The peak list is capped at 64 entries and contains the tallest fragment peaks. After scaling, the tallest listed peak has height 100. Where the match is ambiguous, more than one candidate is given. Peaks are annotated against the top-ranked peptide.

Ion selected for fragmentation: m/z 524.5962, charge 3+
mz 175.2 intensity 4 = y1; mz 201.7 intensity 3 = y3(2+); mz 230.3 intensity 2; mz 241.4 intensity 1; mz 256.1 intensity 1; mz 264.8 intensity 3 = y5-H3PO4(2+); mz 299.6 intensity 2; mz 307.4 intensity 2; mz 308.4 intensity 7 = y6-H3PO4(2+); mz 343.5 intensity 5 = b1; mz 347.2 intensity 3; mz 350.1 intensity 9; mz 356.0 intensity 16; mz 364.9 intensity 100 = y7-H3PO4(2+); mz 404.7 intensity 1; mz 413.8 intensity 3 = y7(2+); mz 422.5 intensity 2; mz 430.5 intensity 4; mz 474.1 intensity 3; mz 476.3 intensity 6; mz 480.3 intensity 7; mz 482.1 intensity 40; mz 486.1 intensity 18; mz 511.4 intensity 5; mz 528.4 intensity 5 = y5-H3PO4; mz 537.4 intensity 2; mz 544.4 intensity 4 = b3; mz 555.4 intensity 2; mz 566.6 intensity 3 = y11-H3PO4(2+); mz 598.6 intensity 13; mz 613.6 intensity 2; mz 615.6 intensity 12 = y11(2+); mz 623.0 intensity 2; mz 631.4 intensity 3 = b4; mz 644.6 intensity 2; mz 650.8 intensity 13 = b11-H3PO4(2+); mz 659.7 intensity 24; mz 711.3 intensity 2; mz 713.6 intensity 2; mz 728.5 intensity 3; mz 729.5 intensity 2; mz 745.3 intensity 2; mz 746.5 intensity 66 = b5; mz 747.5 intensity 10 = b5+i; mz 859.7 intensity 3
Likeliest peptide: [TMT6plex]-ISNSDLSGS[Phospho]ARR
Confidence in the match: favoured, 65%
Runners-up: [TMT6plex]-ISNSDLS[Phospho]GSARR, outside chance, 35%
Taxon: Homo sapiens

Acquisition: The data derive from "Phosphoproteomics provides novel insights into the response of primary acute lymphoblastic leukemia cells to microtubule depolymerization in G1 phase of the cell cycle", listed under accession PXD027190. organism=Homo sapiens. Recorded for this sample: strain: ALL-5 primary acute lymphoblastic leukemia cells; material: cells (G1 phase, elutriated); health: acute lymphoblastic leukemia; medium: Iscove's Modified Dulbecco's Medium with supplements; extract: phosphopeptide enriched (TiO2 and Fe-NTA). Proteins were digested with trypsin. Mass spectrometer used: Orbitrap Fusion Lumos. Fragments were measured at unit resolution, so match them within 0.5 m/z.